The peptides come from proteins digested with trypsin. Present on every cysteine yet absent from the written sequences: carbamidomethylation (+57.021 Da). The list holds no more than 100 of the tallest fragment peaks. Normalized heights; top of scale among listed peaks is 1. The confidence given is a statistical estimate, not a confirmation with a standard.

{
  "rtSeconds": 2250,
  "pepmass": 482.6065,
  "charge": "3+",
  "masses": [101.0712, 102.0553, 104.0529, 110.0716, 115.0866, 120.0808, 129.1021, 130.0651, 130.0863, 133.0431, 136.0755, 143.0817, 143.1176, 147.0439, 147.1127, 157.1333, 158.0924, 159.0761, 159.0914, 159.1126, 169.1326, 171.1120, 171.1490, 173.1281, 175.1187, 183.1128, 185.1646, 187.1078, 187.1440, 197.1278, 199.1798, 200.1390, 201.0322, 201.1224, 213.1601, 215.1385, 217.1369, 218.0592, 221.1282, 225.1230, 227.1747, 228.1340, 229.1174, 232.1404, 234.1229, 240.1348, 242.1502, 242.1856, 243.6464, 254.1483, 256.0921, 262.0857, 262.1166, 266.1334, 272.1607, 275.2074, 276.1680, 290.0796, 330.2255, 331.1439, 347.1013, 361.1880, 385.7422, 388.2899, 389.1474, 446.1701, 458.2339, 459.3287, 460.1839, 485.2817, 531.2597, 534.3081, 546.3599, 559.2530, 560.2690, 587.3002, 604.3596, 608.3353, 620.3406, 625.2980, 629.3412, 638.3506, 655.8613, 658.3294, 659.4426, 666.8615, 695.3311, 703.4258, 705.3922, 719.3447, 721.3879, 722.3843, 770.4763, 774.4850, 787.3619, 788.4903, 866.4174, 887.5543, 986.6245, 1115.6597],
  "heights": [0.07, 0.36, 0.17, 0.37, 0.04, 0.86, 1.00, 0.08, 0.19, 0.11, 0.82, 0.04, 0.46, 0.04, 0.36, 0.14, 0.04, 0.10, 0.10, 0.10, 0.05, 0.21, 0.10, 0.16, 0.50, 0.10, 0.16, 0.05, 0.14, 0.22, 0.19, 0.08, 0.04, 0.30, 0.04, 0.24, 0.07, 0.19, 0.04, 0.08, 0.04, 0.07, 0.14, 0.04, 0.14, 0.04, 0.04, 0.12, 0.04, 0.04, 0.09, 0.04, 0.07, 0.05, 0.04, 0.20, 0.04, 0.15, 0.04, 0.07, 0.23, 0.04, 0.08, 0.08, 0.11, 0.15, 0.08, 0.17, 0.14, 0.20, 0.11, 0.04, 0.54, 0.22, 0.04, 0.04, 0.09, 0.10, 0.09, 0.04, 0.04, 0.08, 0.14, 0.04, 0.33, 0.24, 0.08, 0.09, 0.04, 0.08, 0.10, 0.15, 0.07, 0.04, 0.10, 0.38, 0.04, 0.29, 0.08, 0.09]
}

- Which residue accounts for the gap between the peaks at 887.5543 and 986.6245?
  The gap comes to 99.0702. The residue that fits is valine (V), residue mass 99.0684.

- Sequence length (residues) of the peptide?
  Residue count: 13.

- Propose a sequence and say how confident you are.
  LGCEVVEISALKK
Certainty: confident, 99%
Competing matches: none

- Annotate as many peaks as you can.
  129.10	y(1)-H2O
546.36	y(5)
143.12	a(2)
788.49	y(7)
102.06	E immonium
147.11	y(1)
659.44	y(6)
887.55	y(8)
666.86	y(12) 2+
347.10	GCE internal
559.25	b(5)
171.11	b(2)
275.21	y(2)
130.09	y(1)-NH3
459.33	y(4)
446.17	GCEV internal
460.18	b(4)
389.15	CEV internal
133.04	C(cam) immonium
531.26	a(5)
787.36	b(7)
1115.66	y(10)
388.29	y(3)
638.35	y(11) 2+
385.74	y(7)-H2O 2+
986.62	y(9)
331.14	b(3)
770.48	y(7)-H2O
272.16	ISA internal
254.15	ISA-H2O internal
330.23	y(6) 2+
658.33	b(6)
629.34	y(11)-H2O 2+

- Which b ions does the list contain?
  b2, b3, b4, b5, b6 and b7.

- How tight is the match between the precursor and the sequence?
  Theory gives m/z 482.6059; the error is then +1.2 ppm.

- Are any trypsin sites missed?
  The peptide has 1, after K12.